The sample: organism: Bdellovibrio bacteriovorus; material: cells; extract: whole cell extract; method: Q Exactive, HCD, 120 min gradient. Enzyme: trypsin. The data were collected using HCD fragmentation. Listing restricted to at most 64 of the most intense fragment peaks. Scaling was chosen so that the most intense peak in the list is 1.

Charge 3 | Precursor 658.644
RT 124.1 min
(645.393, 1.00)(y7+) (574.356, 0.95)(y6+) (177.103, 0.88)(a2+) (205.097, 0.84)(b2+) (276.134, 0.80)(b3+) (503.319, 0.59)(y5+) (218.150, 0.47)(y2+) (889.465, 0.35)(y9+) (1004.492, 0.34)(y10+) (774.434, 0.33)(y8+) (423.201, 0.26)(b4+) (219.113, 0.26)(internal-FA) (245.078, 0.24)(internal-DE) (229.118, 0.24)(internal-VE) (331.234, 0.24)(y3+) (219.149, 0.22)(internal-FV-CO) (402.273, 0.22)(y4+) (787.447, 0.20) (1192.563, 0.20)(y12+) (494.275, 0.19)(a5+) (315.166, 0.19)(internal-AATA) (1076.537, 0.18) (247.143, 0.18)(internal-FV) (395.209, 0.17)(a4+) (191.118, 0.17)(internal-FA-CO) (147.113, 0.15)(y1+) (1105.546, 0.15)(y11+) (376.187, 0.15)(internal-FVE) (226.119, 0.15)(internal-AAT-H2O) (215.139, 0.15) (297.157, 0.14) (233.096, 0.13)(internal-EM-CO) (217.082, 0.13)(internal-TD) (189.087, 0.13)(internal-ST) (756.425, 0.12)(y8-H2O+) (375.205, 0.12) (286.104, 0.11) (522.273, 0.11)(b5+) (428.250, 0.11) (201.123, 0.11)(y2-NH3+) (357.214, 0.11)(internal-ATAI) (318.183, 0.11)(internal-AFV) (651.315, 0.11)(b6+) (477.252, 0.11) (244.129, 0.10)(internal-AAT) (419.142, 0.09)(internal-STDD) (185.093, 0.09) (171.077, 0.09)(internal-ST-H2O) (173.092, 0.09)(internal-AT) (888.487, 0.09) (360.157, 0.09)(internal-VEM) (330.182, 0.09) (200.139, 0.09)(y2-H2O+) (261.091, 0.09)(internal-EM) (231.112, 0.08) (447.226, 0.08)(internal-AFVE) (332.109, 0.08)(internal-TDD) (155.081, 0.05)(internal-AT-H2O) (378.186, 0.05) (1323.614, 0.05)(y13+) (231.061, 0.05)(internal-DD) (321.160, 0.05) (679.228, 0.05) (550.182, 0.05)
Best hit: GFAFVEMSTDDEAATAIAK [99%]
PTMs: none; Formula: C86H132N20O31S; Bonds covered: 17 of 18; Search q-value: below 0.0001; Protein match: RNA-binding protein (B9G79_11775, A0A1Z3N9T6); Taxon: Bdellovibrio bacteriovorus; Stretches of unproven order: G1-F2